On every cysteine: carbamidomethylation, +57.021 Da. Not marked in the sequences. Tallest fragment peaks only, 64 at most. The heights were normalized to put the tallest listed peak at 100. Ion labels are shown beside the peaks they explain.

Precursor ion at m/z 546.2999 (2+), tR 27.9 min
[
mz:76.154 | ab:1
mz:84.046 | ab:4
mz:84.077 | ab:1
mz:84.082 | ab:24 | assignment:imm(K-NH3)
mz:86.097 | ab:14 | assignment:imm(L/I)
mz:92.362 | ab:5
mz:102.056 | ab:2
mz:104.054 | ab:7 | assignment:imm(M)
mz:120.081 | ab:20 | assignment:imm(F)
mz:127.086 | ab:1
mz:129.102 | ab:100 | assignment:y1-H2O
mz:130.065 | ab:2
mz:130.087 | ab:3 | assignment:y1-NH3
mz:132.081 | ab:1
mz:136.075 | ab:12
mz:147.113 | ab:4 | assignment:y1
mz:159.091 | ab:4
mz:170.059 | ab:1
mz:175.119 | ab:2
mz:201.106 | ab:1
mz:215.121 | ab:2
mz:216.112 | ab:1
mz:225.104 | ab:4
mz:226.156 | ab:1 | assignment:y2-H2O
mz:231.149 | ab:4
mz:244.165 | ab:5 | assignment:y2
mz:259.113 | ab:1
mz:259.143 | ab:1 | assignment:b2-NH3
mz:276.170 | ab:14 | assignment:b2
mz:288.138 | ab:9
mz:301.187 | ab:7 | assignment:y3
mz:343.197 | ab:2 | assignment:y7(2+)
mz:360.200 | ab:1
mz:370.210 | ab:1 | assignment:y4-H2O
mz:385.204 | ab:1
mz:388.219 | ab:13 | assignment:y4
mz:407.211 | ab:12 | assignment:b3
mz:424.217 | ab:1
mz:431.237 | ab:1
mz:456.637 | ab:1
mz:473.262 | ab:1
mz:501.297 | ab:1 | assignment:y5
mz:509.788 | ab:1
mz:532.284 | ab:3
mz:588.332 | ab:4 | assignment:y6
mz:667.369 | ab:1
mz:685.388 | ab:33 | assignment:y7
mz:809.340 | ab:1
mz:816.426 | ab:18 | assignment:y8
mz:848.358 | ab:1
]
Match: FKMPSISGPK (high, 99%)
Modified residues: none | Calculated mass: 1090.5845 Da | Precursor mass error: +0.7 ppm | Share of listed intensity explained: 80% | Backbone bonds with an ion: 8 of 9 | Observed mass: 1090.585 Da | Stretches of unproven order: F1-K2

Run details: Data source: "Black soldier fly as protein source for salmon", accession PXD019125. This one is from Salmo salar. Conditions of this sample: material: skin mucus; time: 7 weeks of feeding. Protease: trypsin. Instrument: Q Exactive; fragmentation: HCD.